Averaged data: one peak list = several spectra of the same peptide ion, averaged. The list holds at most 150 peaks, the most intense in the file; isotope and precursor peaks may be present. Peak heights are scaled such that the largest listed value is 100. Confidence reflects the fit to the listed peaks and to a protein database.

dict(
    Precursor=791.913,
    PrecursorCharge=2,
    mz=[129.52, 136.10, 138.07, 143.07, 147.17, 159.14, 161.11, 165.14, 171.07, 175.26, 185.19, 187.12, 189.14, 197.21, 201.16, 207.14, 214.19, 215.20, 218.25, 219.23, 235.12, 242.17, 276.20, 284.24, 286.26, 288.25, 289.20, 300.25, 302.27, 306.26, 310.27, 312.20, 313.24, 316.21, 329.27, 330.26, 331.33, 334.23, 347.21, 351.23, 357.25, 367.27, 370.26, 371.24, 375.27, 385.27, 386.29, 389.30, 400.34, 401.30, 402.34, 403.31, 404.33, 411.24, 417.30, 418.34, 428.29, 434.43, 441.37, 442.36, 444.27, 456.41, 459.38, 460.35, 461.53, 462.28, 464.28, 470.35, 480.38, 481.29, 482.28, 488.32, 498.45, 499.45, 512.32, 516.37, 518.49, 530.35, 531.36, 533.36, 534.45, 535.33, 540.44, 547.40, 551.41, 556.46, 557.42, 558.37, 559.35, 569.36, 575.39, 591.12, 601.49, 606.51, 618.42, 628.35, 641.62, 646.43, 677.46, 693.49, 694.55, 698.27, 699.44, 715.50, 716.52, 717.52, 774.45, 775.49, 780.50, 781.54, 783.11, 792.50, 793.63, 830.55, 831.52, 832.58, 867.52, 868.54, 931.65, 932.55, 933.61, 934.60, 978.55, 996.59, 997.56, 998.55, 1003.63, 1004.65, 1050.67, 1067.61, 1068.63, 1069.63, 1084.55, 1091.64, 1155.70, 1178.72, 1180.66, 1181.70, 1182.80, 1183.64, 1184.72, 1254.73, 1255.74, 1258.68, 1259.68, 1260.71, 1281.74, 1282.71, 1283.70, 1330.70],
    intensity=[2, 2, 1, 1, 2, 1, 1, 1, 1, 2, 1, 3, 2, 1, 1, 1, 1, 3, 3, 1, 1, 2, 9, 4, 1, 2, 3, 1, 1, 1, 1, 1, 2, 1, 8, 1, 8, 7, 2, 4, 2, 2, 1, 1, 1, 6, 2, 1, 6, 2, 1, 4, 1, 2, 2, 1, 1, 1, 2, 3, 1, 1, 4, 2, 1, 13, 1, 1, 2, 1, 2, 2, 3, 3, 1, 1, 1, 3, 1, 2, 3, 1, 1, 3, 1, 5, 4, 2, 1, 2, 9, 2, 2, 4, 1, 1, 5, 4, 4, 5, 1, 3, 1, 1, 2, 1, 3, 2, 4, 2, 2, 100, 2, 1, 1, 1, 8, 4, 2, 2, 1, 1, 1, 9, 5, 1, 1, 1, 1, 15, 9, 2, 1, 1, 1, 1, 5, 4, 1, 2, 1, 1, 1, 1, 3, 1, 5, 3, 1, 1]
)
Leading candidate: STITLAESSHGVAPGR
Confidence: high
PTMs: none; Calculated mass: 1581.8111 Da; Share of listed intensity explained: 35%; Bond coverage: 13 of 15; Residues whose order the peaks leave open: S1-T2, P14-G15
Annotation: 161.11 is a2+ | 171.07 is b2-H2O+ | 175.26 is y1+ | 189.14 is b2+ | 214.19 is y2-H2O+ | 215.20 is y2-NH3+ | 284.24 is b3-H2O+ | 302.27 is b3+ | 312.20 is y3-NH3+ | 329.27 is y3+ | 375.27 is a4+ | 385.27 is b4-H2O+ | 386.29 is b4-H2O+ iso1 | 400.34 is y4+ | 401.30 is y4+ iso1 | 403.31 is b4+ | 404.33 is b4+ iso1 | 434.43 is y9++ | 488.32 is a5+ | 498.45 is b5-H2O+ | 516.37 is b5+ | 534.45 is y11++ | 556.46 is y6+ | 569.36 is b6-H2O+ | 591.12 is y12++ | 641.62 is y13++ | 693.49 is y7+ | 694.55 is y7+ iso1 | 716.52 is b7+ | 780.50 is y8+ | 781.54 is y8+ iso1 | 783.11 is prec-H2O++ | 867.52 is y9+ | 868.54 is y9+ iso1 | 978.55 is y10-H2O+ | 996.59 is y10+ | 997.56 is y10+ iso1 | 1050.67 is y11-NH3+ | 1067.61 is y11+ | 1068.63 is y11+ iso1 | 1084.55 is b11+ | 1155.70 is a12+ | 1180.66 is y12+ | 1181.70 is y12+ iso1 | 1183.64 is b12+ | 1184.72 is b12+ iso1 | 1254.73 is b13+ | 1281.74 is y13+ | 1282.71 is y13+ iso1

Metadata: The sample material stems from Zea mays. Fragmentation used: HCD. Fragment tolerance: 0.5 m/z.